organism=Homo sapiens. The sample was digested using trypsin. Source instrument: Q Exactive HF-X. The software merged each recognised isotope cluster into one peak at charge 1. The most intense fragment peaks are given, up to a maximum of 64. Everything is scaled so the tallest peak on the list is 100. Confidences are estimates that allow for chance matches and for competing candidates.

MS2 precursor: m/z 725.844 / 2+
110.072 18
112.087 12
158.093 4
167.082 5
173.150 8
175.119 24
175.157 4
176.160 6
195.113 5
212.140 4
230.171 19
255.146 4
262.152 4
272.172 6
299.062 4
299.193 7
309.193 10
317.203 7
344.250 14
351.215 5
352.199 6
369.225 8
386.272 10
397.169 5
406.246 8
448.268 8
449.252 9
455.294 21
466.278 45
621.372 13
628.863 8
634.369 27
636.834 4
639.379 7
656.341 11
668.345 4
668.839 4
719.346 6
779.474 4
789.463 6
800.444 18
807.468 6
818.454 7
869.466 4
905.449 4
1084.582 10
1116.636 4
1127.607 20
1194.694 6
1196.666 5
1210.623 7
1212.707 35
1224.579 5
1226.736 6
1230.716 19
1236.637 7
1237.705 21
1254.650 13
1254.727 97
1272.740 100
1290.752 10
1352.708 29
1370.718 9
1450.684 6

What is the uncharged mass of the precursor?
The value is 1449.673 Da, the product of (m/z − 1.00728) and 2.

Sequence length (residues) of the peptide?
A total of 10 residues.

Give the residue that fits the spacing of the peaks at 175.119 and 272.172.
Peak-to-peak difference 97.053; matches proline (P), residue mass 97.053.

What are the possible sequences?
[TMT6plex]-RS[Phospho]PS[Phospho]PAPPPR
Match probability: 99%
Next best: none

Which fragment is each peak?
m/z 112.087: imm(R-NH3)
m/z 158.093: y1-NH3
m/z 175.119: y1
m/z 230.171: tag ion
m/z 255.146: y2-NH3
m/z 272.172: y2
m/z 351.215: y3-H2O
m/z 352.199: y3-NH3
m/z 369.225: y3
m/z 386.272: b1
m/z 448.268: y4-H2O
m/z 449.252: y4-NH3
m/z 455.294: b2-H3PO4
m/z 466.278: y4
m/z 634.369: y6
m/z 719.346: b4-H3PO4
m/z 800.444: y8-H3PO4
m/z 1450.684: p